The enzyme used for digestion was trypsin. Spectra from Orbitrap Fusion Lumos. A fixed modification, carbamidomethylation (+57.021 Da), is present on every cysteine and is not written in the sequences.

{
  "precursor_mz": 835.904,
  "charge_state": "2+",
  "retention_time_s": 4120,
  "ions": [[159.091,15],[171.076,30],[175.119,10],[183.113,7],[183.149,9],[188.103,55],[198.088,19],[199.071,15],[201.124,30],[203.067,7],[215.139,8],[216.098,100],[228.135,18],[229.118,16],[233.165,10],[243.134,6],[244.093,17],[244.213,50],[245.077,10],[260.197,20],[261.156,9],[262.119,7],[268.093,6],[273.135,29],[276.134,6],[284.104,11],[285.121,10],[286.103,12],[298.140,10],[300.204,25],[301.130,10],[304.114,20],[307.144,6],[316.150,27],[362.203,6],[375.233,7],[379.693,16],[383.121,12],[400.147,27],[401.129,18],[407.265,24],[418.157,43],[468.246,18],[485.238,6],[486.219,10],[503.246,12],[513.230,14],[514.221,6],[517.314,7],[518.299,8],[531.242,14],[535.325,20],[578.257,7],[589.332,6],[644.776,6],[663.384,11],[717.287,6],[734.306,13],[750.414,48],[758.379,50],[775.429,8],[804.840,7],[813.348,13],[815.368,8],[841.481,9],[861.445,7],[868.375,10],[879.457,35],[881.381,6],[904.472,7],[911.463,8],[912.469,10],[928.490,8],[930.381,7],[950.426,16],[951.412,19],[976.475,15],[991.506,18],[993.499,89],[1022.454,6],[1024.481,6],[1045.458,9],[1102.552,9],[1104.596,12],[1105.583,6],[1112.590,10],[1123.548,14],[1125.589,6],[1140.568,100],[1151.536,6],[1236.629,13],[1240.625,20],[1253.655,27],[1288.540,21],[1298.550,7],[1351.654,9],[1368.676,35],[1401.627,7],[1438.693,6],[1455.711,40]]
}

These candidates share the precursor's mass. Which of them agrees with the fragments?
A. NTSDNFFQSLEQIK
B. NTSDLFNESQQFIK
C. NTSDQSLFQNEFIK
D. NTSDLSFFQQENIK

B: NTSDLFNESQQFIK.

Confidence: confident, 99%
Annotated peaks: {"y2": 260.20, "y3": 407.27, "y4": 535.33, "y5": 663.38, "y6": 750.41, "y7": 879.46, "y8": 993.50, "y9": 1140.57, "y10": 1253.66, "y11": 1368.68, "y12": 1455.71, "b2": 216.10, "b4": 418.16, "b5": 531.24, "y4-H2O": 517.31, "y4-NH3": 518.30, "y7-H2O": 861.45, "y8-NH3": 976.48, "y9-NH3": 1123.55, "y10-NH3": 1236.63, "y11-NH3": 1351.65, "y12-NH3": 1438.69, "b2-H2O": 198.09, "b2-NH3": 199.07, "b3-H2O": 285.12, "b3-NH3": 286.10, "b4-H2O": 400.15, "b4-NH3": 401.13, "b5-H2O": 513.23, "a2": 188.10, "a5": 503.25, "internal DL-CO": 201.12, "internal SD": 203.07, "internal DL": 229.12, "internal NE": 244.09, "internal FN": 262.12, "internal QF": 276.13, "internal SDL-H2O": 298.14, "internal TSD": 304.11, "internal SDL": 316.15}